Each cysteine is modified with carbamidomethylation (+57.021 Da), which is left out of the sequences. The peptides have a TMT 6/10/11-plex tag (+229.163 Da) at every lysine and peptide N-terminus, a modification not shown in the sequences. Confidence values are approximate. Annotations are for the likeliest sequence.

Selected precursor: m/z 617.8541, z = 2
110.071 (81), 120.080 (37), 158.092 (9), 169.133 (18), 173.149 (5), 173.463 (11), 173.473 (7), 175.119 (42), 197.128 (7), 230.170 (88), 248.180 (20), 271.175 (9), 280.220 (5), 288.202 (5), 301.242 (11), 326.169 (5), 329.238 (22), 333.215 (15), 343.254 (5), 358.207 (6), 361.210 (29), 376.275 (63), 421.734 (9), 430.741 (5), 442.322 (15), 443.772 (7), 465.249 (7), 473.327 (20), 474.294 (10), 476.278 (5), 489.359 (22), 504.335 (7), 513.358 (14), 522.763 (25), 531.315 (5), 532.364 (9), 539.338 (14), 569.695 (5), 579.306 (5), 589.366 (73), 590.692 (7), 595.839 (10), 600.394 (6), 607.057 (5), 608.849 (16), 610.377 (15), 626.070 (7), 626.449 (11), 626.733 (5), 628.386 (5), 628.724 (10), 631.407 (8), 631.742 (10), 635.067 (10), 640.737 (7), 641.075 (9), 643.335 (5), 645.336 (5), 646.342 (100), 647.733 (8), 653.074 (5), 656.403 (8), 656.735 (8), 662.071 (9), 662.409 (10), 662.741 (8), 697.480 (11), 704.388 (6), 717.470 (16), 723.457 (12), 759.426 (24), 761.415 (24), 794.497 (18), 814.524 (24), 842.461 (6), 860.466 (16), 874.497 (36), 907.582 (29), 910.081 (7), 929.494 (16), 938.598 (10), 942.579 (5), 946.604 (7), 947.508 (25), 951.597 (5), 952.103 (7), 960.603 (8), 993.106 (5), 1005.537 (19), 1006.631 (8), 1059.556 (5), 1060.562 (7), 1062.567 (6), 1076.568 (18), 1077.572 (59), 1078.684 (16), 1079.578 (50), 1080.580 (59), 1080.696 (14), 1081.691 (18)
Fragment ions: 158.092 is y1-NH3, 175.119 is y1, 230.170 is intact tag, 271.175 is y2-NH3, 288.202 is y2, 333.215 is a1, 358.207 is y3-NH3, 361.210 is b1, 474.294 is b2, 476.278 is y4, 531.315 is b3, 589.366 is y5, 608.849 is precursor-H2O^2, 646.342 is b4, 704.388 is y6, 759.426 is b5, 761.415 is y7, 842.461 is b6-H2O, 860.466 is b6, 874.497 is y8, 929.494 is b7-H2O, 947.508 is b7
Best hit: MLGDITSLR
Match confidence: very strong
Calculated monoisotopic mass: 1233.6954 Da; Precursor error: -1.4 ppm; Protein: Altered inheritance of mitochondria protein 24, mitochondrial (CTHT_0051310, G0SDC7); Taxon: Chaetomium thermophilum; Termini: one end was not made by the enzyme

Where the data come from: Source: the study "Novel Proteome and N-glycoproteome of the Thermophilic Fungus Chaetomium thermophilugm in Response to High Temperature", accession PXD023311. Derived from Thermochaetoides thermophila. Sample conditions: strain: CGMCC 3.17990; material: mycelium; medium: CCM medium; time: 3 days growth; temperature: 30, 50 and 55 °C mixed in one TMT set; fraction: 16. The protease here was trypsin. The peptide ions were fragmented by HCD; the mass spectrometer was Q Exactive Plus.